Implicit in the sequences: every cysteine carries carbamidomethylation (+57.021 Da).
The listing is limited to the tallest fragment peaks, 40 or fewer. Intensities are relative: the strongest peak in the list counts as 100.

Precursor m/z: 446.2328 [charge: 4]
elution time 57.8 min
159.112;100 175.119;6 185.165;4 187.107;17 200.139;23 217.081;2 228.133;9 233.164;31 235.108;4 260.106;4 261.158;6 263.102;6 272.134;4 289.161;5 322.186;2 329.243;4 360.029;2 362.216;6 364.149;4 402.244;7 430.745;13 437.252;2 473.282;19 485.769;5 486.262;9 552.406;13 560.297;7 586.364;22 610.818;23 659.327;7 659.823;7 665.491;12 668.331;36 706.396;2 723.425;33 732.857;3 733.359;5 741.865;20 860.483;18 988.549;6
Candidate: SVLFDTMQHHLALNR [99%]
Elemental formula: C78H124N24O22S
Monoisotopic mass: 1780.9043 Da
Matched intensity: 92%
Protein: Microtubule-associated protein 1B (MAP1B, P46821)
Position in protein: 1835-1849
Precursor neutral mass: 1780.902 Da
Peak labels: 175.12 y1, 289.16 y2, 402.24 y3, 473.28 y4, 586.36 y5, 723.43 y6, 362.22 y6^2, 860.48 y7, 430.75 y7^2, 988.55 y8, 560.30 y9^2, 610.82 y10^2, 668.33 y11^2, 741.87 y12^2, 187.11 b2, 272.13 y2-NH3, 706.40 y6-NH3, 486.26 y8-NH3^2, 659.33 y11-H2O^2, 659.82 y11-NH3^2, 732.86 y12-H2O^2, 733.36 y12-NH3^2, 159.11 a2, 200.14 internal LN-CO, 217.08 internal DT, 228.13 internal LN, 233.16 internal LF-CO, 235.11 internal FD-CO, 260.11 internal MQ, 261.16 internal LF, 263.10 internal FD, 322.19 internal HLA, 364.15 internal FDT

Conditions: Sample source (organism): Homo sapiens. The spectra were recorded with HCD fragmentation.